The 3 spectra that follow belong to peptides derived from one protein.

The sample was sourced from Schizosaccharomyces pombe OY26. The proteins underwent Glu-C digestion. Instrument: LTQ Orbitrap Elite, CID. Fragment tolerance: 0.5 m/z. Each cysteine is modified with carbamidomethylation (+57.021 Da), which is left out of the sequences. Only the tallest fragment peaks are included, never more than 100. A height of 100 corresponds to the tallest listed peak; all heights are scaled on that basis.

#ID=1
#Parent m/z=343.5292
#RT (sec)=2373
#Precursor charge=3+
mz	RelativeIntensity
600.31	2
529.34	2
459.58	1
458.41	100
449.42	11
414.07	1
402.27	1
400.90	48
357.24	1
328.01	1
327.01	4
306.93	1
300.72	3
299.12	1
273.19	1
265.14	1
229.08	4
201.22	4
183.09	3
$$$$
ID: IDSIAPKRE
How sure: almost certain
Alternative assignments: n/a
Peak annotations: y8(2+) (458.41), y7(2+) (400.90), y8-18(2+) (449.42), b2 (229.08), a2 (201.22), y5(2+) (300.72), y4 (529.34)

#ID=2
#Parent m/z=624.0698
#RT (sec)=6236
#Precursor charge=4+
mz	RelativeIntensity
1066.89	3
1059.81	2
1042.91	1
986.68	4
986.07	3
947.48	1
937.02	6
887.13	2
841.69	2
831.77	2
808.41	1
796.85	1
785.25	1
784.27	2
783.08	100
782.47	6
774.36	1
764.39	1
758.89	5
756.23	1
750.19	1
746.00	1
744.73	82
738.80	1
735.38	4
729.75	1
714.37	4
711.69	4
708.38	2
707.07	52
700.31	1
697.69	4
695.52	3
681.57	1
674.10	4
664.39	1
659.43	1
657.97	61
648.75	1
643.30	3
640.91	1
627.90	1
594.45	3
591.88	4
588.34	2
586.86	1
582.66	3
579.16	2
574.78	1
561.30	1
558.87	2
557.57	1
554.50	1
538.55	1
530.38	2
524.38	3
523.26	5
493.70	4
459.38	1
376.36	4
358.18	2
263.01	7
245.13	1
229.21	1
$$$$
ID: SNVRDIFDKARAAAPCVVFLDE
How sure: almost certain
Alternative assignments: n/a
Peak annotations: b21(3+) (783.08), b20(3+) (744.73), b18(3+) (657.97), b19(3+) (707.07), y2 (263.01), y4 (523.26), y3 (376.36), b18(2+) (986.07), y15(2+) (831.77)

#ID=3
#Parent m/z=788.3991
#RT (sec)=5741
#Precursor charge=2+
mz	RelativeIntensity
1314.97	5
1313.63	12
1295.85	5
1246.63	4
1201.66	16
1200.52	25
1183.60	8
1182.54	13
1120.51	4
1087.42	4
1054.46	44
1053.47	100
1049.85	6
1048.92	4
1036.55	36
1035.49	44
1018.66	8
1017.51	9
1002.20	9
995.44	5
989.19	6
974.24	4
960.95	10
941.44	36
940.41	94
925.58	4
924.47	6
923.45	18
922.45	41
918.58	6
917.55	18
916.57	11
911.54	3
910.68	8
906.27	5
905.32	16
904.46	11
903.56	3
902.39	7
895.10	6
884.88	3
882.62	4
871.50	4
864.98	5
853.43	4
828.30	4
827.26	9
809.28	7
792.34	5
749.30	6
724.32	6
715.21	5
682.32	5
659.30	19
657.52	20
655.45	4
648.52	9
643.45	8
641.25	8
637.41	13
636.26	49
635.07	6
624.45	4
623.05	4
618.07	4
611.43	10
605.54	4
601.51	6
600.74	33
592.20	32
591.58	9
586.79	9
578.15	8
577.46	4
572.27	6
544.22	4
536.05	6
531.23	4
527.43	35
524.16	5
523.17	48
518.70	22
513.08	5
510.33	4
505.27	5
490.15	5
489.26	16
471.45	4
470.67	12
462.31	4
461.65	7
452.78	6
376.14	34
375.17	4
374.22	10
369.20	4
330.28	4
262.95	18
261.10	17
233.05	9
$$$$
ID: EAEKNSPAIIFIDE
How sure: almost certain
Alternative assignments: n/a
Peak annotations: b10 (1053.47), b9 (940.41), y5 (636.26), y4 (523.17), b10 13C (1054.46), b10-18 (1035.49), b9-18 (922.45), b10-18 13C (1036.55), b9 13C (941.44), b10(2+) (527.43), y3 (376.14), b11(2+) (600.74), b11 (1200.52), b12(2+) (657.52), b6 (659.30), y2 (262.95), b9-18 13C (923.45), y8 (917.55), b11 13C (1201.66), b11-18 (1182.54), y5 13C (637.41), b9(2+) (470.67), b12 (1313.63), b8 (827.26), b11-18 13C (1183.60), b6-18 (641.25), b8-18 (809.28), y8 13C (918.58), y6 (749.30), b5 (572.27), y4 13C (524.16), a5 (544.22), y11 (1246.63), b8 13C (828.30)

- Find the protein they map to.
  Cell division cycle protein 48 (cdc48, Q9P3A7).

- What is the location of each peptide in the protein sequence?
  EAEKNSPAIIFIDE (312-325), IDSIAPKRE (326-334), SNVRDIFDKARAAAPCVVFLDE (577-598).

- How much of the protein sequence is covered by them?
  45 of 815 residues; coverage 6%.